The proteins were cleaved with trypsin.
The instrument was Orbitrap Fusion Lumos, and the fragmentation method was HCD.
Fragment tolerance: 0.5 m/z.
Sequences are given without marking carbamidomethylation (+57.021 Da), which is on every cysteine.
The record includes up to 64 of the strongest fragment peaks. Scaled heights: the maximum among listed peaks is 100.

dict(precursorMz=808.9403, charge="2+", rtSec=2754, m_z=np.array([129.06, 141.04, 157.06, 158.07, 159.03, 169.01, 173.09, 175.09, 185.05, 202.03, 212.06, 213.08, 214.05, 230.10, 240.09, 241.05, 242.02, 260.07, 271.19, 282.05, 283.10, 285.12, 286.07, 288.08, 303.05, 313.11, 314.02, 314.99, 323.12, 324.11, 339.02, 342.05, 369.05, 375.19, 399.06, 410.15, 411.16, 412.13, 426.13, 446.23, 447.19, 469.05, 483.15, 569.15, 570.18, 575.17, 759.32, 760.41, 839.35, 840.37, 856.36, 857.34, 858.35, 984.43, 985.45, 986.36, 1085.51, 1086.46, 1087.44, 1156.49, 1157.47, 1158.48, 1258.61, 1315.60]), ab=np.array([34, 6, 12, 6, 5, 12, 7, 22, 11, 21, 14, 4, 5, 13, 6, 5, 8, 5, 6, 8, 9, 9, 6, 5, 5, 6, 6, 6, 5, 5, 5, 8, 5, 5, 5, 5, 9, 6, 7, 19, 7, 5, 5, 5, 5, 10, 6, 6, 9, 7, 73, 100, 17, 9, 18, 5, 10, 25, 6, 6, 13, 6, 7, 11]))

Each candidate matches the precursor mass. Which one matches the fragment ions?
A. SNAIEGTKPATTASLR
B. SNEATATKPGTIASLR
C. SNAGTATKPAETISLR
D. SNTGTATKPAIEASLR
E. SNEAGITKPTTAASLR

Answer: D

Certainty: near certain
Fragment assignments: 157.06 = y1-18, 175.09 = y1, 185.05 = b2-17, 202.03 = b2, 285.12 = b3-18, 288.08 = y2, 303.05 = b3, 342.05 = b4-18, 375.19 = y3, 446.23 = y4, 447.19 = y4+i, 575.17 = y5, 759.32 = y7, 839.35 = y8-17, 856.36 = y8, 858.35 = b9, 984.43 = y9, 1085.51 = y10, 1156.49 = y11